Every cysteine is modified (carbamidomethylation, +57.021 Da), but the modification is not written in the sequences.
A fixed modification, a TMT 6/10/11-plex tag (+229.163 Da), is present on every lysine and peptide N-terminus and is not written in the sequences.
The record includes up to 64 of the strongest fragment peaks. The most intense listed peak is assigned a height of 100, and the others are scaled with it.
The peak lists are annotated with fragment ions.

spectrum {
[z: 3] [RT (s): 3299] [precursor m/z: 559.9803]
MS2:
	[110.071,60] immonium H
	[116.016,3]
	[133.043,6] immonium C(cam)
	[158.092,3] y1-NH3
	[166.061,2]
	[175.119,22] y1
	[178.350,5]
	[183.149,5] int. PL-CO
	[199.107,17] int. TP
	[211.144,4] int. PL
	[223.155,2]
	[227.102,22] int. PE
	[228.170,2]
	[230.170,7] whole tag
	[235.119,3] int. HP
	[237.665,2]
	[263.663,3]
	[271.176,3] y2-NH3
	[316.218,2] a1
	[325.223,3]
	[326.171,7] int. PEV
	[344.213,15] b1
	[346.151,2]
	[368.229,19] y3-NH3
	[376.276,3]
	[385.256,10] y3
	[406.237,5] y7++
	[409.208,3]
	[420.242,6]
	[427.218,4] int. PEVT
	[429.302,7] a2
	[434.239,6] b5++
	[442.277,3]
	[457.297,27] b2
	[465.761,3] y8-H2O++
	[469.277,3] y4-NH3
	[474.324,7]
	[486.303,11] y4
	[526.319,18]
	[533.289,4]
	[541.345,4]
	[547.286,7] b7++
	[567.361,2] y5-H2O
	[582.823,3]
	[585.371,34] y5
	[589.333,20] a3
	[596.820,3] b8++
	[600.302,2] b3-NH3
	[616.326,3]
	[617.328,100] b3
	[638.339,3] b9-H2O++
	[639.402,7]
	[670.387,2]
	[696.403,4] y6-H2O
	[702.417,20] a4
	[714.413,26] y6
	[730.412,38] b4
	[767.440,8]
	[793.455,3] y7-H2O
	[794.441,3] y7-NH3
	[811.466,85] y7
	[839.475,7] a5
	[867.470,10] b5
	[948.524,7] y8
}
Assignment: NLCIHPEVTPLR (prob. 0.99)
Elemental formula: C71[13C]4H125N20[15N]O20S
Monoisotopic mass: 1676.9235 Da
Precursor mass error: -2.6 ppm
Share of listed intensity explained: 87%
Measured neutral mass: 1676.919 Da
Residues whose order the peaks leave open: P10-L11

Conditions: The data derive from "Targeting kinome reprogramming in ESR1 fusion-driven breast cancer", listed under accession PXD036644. The study's record names Homo sapiens and Mus musculus. Experimental condition: material: patient-derived xenograft tumor; clinical group: ER-positive breast cancer; fraction: 04. Protease used: trypsin. Instrument and fragmentation method: LTQ Orbitrap, HCD.